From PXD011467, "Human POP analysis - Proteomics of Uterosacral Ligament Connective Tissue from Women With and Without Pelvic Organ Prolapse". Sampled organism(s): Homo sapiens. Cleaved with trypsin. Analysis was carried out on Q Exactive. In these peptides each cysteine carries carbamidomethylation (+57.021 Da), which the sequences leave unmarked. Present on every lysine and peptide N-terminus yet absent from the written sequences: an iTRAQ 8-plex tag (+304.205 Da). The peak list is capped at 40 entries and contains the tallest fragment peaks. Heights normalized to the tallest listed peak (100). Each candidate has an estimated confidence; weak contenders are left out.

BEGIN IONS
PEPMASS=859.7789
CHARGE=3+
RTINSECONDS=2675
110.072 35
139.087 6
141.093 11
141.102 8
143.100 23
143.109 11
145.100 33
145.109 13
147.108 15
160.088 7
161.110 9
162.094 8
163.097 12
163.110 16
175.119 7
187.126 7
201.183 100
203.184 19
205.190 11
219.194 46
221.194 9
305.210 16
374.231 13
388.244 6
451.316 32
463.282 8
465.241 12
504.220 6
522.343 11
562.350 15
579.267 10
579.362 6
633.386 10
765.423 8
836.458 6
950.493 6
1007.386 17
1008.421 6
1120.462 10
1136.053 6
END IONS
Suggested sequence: CGGPGCGGLVTVAHNAWQK (confidence 0.60)
Precursor neutral mass: 2576.315 Da
Matched peaks: y(1) (451.316), b(1) (465.241), y(2)-17 (562.350), imm H (110.072), cleaved tag (305.210)